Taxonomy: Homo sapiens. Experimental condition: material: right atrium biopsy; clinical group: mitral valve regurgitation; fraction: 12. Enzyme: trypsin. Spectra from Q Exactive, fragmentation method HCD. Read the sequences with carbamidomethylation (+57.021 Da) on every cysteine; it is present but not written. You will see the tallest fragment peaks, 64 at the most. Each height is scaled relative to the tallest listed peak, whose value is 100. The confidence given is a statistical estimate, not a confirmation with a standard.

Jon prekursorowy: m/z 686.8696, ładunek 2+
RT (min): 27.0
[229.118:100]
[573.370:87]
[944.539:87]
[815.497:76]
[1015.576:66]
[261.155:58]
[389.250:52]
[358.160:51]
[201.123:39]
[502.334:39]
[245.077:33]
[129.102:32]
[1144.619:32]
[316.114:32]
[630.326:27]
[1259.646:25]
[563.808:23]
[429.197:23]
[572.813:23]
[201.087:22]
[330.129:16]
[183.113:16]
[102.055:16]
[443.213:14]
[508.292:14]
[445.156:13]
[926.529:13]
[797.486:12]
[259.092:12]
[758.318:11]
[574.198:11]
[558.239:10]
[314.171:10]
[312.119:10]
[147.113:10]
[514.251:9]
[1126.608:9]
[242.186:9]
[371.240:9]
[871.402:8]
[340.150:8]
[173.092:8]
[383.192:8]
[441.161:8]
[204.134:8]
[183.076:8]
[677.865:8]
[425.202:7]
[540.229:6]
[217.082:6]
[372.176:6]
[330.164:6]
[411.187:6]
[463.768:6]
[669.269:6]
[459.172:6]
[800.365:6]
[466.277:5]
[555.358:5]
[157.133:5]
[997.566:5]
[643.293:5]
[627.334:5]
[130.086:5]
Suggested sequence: LDEAEQ[Deamidated]LALKGGK (50%); LDEAEQ[Deamidated]IALKGGK (50%)
Mass alone cannot separate the I and L versions.
Measured neutral mass: 1371.725 Da
Ions assigned, assuming the first:
* 147.113 = y1
* 204.134 = y2
* 261.155 = y3
* 389.250 = y4
* 502.334 = y5
* 573.370 = y6
* 815.497 = y8
* 944.539 = y9
* 1015.576 = y10
* 508.292 = y10(2+)
* 1144.619 = y11
* 572.813 = y11(2+)
* 1259.646 = y12
* 630.326 = y12(2+)
* 229.118 = b2
* 358.160 = b3
* 429.197 = b4
* 558.239 = b5
* 800.365 = b7
* 871.402 = b8
* 129.102 = y1-H2O
* 130.086 = y1-NH3
* 371.240 = y4-H2O
* 926.529 = y9-H2O
* 463.768 = y9-H2O(2+)
* 997.566 = y10-H2O
* 1126.608 = y11-H2O
* 563.808 = y11-H2O(2+)
* 340.150 = b3-H2O
* 411.187 = b4-H2O
* 540.229 = b5-H2O
* 669.269 = b6-H2O
* 201.123 = a2
* 330.164 = a3
* 677.865 = parent-H2O(2+)
* 173.092 = internal EA-CO
* 183.076 = internal EA-H2O
* 201.087 = internal EA
* 217.082 = internal DE-CO
* 242.186 = internal LK
* 245.077 = internal DE
* 259.092 = internal EQ[Deamidated]
* 312.119 = internal EAE-H2O
* 314.171 = internal Q[Deamidated]LA
* 316.114 = internal DEA
* 330.129 = internal EAE
* 372.176 = internal EQ[Deamidated]L
* 443.213 = internal AEQ[Deamidated]L
* 445.156 = internal DEAE
* 459.172 = internal EAEQ[Deamidated]
* 102.055 = imm E